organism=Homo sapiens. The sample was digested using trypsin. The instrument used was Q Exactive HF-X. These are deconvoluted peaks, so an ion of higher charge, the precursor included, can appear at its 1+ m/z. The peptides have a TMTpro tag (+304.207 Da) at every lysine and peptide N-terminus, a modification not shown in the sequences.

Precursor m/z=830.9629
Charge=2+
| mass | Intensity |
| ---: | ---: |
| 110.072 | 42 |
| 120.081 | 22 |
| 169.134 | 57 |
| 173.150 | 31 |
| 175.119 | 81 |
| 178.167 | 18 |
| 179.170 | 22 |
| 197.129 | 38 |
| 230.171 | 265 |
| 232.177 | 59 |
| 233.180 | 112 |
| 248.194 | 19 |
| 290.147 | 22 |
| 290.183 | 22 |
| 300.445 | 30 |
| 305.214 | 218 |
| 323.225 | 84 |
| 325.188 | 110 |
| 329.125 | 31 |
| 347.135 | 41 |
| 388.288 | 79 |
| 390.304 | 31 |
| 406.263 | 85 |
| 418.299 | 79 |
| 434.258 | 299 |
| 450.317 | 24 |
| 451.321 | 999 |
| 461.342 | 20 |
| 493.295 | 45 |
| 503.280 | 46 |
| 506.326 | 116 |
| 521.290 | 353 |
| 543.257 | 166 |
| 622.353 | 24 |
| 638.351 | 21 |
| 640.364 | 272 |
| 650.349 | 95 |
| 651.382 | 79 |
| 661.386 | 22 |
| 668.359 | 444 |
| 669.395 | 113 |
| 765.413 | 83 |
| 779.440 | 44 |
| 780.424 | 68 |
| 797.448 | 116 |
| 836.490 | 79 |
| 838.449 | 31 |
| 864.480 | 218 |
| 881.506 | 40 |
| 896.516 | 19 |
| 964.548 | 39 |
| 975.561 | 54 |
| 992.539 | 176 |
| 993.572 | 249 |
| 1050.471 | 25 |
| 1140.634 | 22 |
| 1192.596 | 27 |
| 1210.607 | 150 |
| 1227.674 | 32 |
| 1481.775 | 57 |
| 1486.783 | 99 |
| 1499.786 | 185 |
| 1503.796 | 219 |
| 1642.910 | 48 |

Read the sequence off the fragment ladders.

For precursor m/z 830.9629 and charge 2+: neutral mass 1659.911 Da.

The y ions, taken from the C-terminus, build up from water plus a proton (19.018):
y1 451.321: +432.303 = K(+304.21)
y? 669.395: +218.074 = maybe A + M(+15.99), or M + S; order not shown
y? 797.448: +128.053 = Q
y? 896.516: +99.068 = V
y? 993.572: +97.056 = P
y? 1140.634: +147.062 = F
y? 1227.674: +87.040 = S
Between the last y ion and the whole peptide (MH+): 433.24 = E with the terminal +304.21

b series, N-terminal end first, starting from the mass of a proton (1.007):
b1 434.258: +433.251 = E with the terminal +304.21
b2 521.290: +87.032 = S
b3 668.359: +147.069 = F
b4 765.413: +97.054 = P
b5 864.480: +99.067 = V
b6 992.539: +128.059 = Q
b? 1210.607: +218.068 = maybe A + M(+15.99), or M + S; order not shown
From the last b ion to the whole peptide (MH+ - H2O): 432.30 = K(+304.21)

That gives ESFPVQ[218.068 Da]K; these steps do not settle the rest.

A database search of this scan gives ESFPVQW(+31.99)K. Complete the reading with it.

The gap of 218.068 is W(+31.99), calculated 218.069.
Calculated mass 1659.912 Da; observed 1659.911 Da.

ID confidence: very likely, 90%
Peak annotations: y1 451.321, y2 669.395, y3 797.448, y4 896.516, y5 993.572, y6 1140.634, y7 1227.674, b1 434.258, b2 521.290, b3 668.359, b4 765.413, b5 864.480, b6 992.539, b7 1210.607, y2-H2O 651.382, y3-H2O 779.440, y3-NH3 780.424, b2-H2O 503.280, b3-H2O 650.349, b7-H2O 1192.596, a1 406.263, a2 493.295, a3 640.364, a5 836.490, a6 964.548, int(PV-CO) 169.134, int(PV) 197.129, int(PVQ) 325.188, int(QW(+31.99)) 347.135, int(PVQW(+31.99)) 543.257, Imm-F 120.081, tag ion 305.214